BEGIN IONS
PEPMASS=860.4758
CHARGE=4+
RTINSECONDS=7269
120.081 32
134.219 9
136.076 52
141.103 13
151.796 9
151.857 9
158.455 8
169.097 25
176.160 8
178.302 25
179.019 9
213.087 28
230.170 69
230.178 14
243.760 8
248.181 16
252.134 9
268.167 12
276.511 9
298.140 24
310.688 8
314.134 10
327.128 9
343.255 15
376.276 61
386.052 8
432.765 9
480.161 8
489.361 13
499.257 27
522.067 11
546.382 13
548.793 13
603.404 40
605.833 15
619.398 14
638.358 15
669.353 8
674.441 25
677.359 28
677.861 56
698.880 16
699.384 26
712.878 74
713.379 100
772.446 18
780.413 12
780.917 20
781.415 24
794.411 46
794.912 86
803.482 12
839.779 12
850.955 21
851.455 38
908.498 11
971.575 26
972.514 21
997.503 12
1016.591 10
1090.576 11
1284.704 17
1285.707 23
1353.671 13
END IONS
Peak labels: y1 = 376.276, y2 = 489.361, y3 = 546.382, y4 = 603.404, y5 = 674.441, y6 = 803.482, y8 = 971.575, y11 = 1284.704, b3 = 638.358, b6 = 997.503, b6²⁺ = 499.257, b7²⁺ = 548.793, b10²⁺ = 677.359, b11²⁺ = 712.878, b12²⁺ = 794.411, b13²⁺ = 850.955, PAE internal = 298.140, PDT internal = 314.134, imm(F) = 120.081, imm(Y) = 136.076, whole tag = 230.170, b11²⁺ M+1 = 713.379, b12²⁺ M+1 = 794.912, b13²⁺ M+1 = 851.455, y11 M+1 = 1285.707
Ranked matches:
- (+229.16)-HRDFPDVLSGAYIIEVIPDTPAEAGGLK(+229.16) [0.99]
PTMs: a TMT 6/10/11-plex tag on the N-terminus and a TMT 6/10/11-plex tag on K28; Calculated mass: 3437.8601 Da; Mass error: +4.1 ppm; Backbone bonds with an ion: 15 of 27; Source protein: Serine protease HTRA1 (Htra1, Q9R118); Protein positions: 402-429; Measured neutral mass: 3437.874 Da; Order not fixed by the main ion series: H1-D3, F4-D6, L8-G10, I14-I17, P18-T20, P21-A22

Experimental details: Organism of origin: Mus musculus. The sample: material: spinal cord, Triton X-100 insoluble fraction; extract: 0.5% Triton X-100 insoluble fraction. For digestion, trypsin was used. Spectrometer: Orbitrap Fusion Lumos.